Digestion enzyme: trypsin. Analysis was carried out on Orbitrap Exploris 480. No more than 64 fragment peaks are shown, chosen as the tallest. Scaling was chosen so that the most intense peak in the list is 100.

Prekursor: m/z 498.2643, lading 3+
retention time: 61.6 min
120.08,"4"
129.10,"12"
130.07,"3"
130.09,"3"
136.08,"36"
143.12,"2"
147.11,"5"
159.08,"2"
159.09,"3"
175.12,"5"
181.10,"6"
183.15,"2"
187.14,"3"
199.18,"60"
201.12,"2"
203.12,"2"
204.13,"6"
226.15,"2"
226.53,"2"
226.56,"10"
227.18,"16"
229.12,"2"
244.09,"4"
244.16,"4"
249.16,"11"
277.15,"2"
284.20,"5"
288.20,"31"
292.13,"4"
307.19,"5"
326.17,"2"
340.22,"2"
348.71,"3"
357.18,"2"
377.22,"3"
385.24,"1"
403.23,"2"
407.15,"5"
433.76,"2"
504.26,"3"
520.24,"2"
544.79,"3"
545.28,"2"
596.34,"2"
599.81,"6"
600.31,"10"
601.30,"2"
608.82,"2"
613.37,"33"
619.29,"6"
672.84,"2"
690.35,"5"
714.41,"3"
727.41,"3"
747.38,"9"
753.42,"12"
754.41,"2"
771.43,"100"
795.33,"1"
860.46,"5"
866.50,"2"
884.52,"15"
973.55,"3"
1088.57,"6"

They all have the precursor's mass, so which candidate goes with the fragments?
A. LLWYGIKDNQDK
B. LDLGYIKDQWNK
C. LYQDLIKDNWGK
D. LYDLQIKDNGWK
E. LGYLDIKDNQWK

C, sequence LYQDLIKDNWGK.

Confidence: 99%
Assigned peaks:
147.11,y1
204.13,y2
504.26,y4
619.29,y5
747.38,y6
860.46,y7
973.55,y8
1088.57,y9
544.79,y9++
608.82,y10++
690.35,y11++
277.15,b2
520.24,b4
129.10,y1-H2O
130.09,y1-NH3
599.81,y10-H2O++
600.31,y10-NH3++
249.16,a2
377.22,a3
357.18,int. QDL
407.15,int. YQD
136.08,immonium Y
159.09,immonium W